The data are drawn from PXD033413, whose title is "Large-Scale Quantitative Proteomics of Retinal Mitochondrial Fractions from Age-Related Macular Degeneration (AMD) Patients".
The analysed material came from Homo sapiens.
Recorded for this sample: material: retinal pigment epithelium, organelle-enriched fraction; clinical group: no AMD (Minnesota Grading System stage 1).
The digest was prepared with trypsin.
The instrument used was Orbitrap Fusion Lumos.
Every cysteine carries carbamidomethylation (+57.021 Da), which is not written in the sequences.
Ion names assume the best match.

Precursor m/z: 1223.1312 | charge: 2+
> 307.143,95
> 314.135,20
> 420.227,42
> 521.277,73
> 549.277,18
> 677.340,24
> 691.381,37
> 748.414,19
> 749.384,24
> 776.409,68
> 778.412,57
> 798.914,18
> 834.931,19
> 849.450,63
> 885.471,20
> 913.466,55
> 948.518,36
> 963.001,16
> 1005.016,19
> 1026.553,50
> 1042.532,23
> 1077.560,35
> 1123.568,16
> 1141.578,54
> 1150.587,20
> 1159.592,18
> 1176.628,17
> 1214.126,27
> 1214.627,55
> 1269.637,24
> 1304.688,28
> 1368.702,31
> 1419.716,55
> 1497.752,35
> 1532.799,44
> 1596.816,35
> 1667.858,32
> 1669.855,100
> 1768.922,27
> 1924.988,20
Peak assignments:
m/z 307.143: y2
m/z 420.227: y3
m/z 521.277: y4
m/z 549.277: b4
m/z 677.340: b5
m/z 691.381: y6
m/z 748.414: a6
m/z 749.384: b12^2
m/z 776.409: b6
m/z 778.412: y7
m/z 798.914: b13^2
m/z 849.450: y8
m/z 885.471: a7
m/z 913.466: b7
m/z 948.518: y9
m/z 963.001: b17^2
m/z 1005.016: b18-17^2
m/z 1026.553: b8
m/z 1077.560: y10
m/z 1123.568: y19^2
m/z 1141.578: b9
m/z 1159.592: y11-17
m/z 1176.628: y11
m/z 1214.126: precursor-18^2
m/z 1214.627: precursor-17^2
m/z 1269.637: b10
m/z 1304.688: y12
m/z 1368.702: b11
m/z 1419.716: y13
m/z 1497.752: b12
m/z 1532.799: y14
m/z 1596.816: b13
m/z 1667.858: b14
m/z 1669.855: y15
m/z 1768.922: y16
m/z 1924.988: b17
Likeliest peptide: KAYWQVHLDQVEVASGLTLCK
Match confidence: confident, 99%
Lower-ranked matches: nothing close
Elemental formula: C110H173N29O32S
Theoretical neutral mass: 2444.2522 Da
Explained intensity: 94%
Cleavages seen: 16 of 20
Protein: Cathepsin D (CTSD, P07339)
Position in protein: 267-287
Residues whose order the peaks leave open: K1-A2, Y3-W4, G16-L17, C20-K21